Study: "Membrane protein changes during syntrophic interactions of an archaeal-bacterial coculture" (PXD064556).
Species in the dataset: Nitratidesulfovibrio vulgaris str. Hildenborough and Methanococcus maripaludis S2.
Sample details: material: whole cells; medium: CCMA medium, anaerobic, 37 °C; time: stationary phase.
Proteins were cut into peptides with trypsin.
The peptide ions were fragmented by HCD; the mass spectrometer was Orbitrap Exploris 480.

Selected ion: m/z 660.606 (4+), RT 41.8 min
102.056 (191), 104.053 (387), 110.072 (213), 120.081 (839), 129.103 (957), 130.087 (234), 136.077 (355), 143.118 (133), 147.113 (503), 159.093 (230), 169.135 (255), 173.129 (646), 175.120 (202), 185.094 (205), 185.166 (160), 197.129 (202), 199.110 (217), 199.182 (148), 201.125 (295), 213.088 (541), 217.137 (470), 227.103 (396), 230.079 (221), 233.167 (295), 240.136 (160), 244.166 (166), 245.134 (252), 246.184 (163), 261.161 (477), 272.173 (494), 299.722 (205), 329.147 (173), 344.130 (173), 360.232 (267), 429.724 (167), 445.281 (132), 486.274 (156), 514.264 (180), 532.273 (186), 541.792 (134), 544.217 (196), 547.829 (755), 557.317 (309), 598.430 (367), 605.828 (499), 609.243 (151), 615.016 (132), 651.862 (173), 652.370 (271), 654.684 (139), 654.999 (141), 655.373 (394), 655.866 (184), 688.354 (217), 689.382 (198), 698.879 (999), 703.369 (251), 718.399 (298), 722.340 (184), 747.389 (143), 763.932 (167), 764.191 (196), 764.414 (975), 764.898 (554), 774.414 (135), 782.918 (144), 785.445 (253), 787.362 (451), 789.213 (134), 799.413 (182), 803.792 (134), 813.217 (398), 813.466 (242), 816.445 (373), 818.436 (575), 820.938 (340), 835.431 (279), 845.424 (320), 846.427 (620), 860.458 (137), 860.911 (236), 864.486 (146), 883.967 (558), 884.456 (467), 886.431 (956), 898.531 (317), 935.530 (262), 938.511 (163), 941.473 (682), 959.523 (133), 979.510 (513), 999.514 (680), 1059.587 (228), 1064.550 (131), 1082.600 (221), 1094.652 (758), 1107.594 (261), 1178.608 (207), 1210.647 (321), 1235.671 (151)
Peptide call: SLNNDKDVIIMSVGAFADKDLFVK (0.99)
Chemical formula: C118H191N29O37S | Calculated mass: 2638.3676 Da | Share of listed intensity explained: 31% | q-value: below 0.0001 | Protein match: L-aspartate dehydrogenase (nadX, Q6LZ92) | Protein positions: 83-106 | Taxon: Methanococcus maripaludis
Peak labels: 147.11 y1; 246.18 y2; 197.13 y3²⁺; 864.49 y7; 935.53 y8; 1082.60 y9; 541.79 y9²⁺; 1210.65 y11; 605.83 y11²⁺; 655.37 y12²⁺; 698.88 y13²⁺; 820.94 y15²⁺; 201.13 b2; 787.36 b7; 886.43 b8; 999.51 b9; 129.10 y1-H2O; 130.09 y1-NH3; 173.13 a2; 360.23 int(LFV); 104.05 immonium M; 120.08 immonium F